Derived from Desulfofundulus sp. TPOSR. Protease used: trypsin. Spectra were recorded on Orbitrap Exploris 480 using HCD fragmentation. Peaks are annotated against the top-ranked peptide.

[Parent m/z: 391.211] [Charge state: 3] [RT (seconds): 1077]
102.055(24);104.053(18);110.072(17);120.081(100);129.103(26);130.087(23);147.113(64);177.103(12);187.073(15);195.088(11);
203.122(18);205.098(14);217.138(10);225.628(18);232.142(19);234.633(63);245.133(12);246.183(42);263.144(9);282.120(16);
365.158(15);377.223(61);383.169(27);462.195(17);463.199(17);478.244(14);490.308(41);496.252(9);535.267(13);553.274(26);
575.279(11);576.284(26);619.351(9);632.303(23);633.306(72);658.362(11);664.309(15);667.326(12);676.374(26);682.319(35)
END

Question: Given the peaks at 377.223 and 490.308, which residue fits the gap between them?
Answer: The observed gap, 113.085, agrees with the residue mass of leucine or isoleucine (L/I), 113.084.

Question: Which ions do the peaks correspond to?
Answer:
  147.113 y(1) +K
  246.183 y(2) +V
  377.223 y(3) +M
  490.308 y(4) +I
  619.351 y(5) +E
  676.374 y(6) +G
  496.252 b(5)
  553.274 b(6) +G
  682.319 b(7) +E
  129.103 y(1)-H2O
  130.087 y(1)-NH3
  658.362 y(6)-H2O
  478.244 b(5)-H2O
  535.267 b(6)-H2O
  664.309 b(7)-H2O
  187.073 int. GE
  195.088 int. GH
  217.138 int. IM-CO
  245.133 int. IM
  102.055 imm. E
  104.053 imm. M
  110.072 imm. H

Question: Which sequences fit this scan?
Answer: TGHTVGEIMVK, probability 0.99

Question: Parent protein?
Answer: CBS domain-containing protein (GFC01_14550, A0A6N7IVI6, Desulfofundulus thermobenzoicus), residues 142 to 152.

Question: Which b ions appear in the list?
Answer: b5, b6 and b7.

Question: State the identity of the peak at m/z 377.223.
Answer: The signal at m/z 377.223 corresponds to y(3), namely the last 3 residues (MVK), charge 1+.

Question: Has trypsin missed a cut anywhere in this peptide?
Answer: No site was missed.